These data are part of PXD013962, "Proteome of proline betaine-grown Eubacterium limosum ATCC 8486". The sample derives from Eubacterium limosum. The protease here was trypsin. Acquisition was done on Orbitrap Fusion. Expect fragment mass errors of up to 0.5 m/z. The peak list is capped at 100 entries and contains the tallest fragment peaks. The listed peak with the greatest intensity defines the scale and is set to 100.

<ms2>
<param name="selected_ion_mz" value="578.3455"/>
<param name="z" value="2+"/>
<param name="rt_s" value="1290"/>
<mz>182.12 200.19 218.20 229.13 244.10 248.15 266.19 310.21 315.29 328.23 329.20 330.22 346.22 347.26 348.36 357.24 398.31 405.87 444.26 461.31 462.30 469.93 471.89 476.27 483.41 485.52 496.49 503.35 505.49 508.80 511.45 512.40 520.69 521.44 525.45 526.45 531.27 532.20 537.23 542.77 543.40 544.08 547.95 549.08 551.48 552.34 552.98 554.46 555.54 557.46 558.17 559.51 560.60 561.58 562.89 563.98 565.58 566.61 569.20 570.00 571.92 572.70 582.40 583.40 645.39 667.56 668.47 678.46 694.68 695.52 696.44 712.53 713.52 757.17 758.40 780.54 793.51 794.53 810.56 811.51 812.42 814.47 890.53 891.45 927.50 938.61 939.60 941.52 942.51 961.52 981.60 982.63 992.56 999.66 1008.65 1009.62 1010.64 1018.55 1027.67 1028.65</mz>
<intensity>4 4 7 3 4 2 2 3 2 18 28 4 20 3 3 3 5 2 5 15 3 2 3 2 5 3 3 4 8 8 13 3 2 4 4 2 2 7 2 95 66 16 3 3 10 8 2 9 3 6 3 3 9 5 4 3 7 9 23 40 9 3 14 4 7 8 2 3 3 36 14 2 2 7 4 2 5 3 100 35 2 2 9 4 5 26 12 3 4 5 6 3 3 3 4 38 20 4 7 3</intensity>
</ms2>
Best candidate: RLQIAIDQAK (almost certain)
Modifications: none
Formula: C50H90N16O15
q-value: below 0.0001
Neutral mass: 1154.676 Da
Order not shown by the fragments: L2-Q3
Ion assignments: y2-H2O+ 200.19 | y2+ 218.20 | y3-H2O+ 328.23 | y3-NH3+ 329.20 | y3+ 346.22 | b3+ 398.31 | y4+ 461.31 | y4+ iso1 462.30 | a4+ 483.41 | b9++ 505.49 | b4+ 511.45 | b4+ iso1 512.40 | a5+ 554.46 | parent-H2O++ 569.20 | b5+ 582.40 | b5+ iso1 583.40 | y6+ 645.39 | a6+ 667.56 | b6-NH3+ 678.46 | b6+ 695.52 | b6+ iso1 696.44 | b7-NH3+ 793.51 | b7-NH3+ iso1 794.53 | b7+ 810.56 | b7+ iso1 811.51 | b8+ 938.61 | b8+ iso1 939.60 | b9-NH3+ 992.56 | y9+ 999.66 | b9+ 1009.62 | b9+ iso1 1010.64